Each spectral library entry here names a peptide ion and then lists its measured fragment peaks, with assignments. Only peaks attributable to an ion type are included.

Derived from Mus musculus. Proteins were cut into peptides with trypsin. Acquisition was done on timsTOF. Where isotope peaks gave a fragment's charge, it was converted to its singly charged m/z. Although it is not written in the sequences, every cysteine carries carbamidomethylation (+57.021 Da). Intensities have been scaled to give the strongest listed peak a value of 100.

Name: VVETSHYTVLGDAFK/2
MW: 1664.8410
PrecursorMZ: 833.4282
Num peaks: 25
120.081 74 immonium F
129.102 100 y1-H2O
130.086 36 y1-NH3
136.076 43 immonium Y
147.113 60 y1
171.149 44 a2
187.071 10 int(DA)
199.144 37 b2
201.123 15 int(TV)
244.092 11 int(GDA)
294.181 20 y2
328.187 12 b3
365.220 19 y3
537.266 18 y5
575.796 11 y10^2
650.345 15 y6
653.325 12 b6
734.356 15 y13^2
816.387 13 b7
850.466 18 y8
998.491 10 b9-H2O
1013.526 32 y9
1338.669 9 y12
1467.709 11 y13
1566.780 15 y14
ID confidence: confident, 99%